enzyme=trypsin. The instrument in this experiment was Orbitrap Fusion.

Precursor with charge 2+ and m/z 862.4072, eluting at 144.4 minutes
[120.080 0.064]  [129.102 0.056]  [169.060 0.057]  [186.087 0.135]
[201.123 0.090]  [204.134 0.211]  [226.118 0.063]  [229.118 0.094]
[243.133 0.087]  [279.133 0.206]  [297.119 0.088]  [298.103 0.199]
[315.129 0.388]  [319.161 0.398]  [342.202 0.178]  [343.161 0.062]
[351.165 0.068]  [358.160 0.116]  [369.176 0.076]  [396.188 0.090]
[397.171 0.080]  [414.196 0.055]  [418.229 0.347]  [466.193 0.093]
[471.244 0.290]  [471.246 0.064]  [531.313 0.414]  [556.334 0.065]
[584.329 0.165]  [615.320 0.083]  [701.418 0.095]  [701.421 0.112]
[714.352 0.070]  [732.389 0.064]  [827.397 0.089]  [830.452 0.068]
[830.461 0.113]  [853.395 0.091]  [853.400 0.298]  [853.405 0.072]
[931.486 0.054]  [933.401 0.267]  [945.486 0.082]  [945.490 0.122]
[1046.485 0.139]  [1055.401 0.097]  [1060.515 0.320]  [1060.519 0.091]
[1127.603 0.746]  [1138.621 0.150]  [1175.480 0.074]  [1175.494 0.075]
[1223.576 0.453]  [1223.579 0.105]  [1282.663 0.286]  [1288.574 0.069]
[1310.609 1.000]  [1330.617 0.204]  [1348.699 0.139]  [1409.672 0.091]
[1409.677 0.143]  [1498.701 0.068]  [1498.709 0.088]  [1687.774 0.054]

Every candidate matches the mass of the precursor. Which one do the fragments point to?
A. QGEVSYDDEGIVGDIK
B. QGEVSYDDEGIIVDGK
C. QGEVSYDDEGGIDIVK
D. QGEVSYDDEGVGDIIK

The peptide is QGEVSYDDEGIIVDGK (B). A count of matched b and y ions gives 11 for A, 14 for B, 10 for C and 10 for D.

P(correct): 0.99
Marked peaks: 1310.609: y12 | 531.313: y5 | 319.161: y3 | 315.129: b3 | 418.229: y4 | 1060.515: y10 | 853.400: precursor-H2O^2+ | 204.134: y2 | 298.103: b3-NH3 | 1409.677: y13 | 186.087: b2 | 945.490: y9 | 830.461: y8 | 1223.579: y11 | 701.418: y7 | 229.118: EV internal | 396.188: b4-H2O | 201.123: EV-CO internal | 297.119: b3-H2O | 397.171: b4-NH3 | 1175.480: b11-H2O | 1288.574: b12-H2O | 169.060: b2-NH3 | 129.102: y1-H2O | 414.196: b4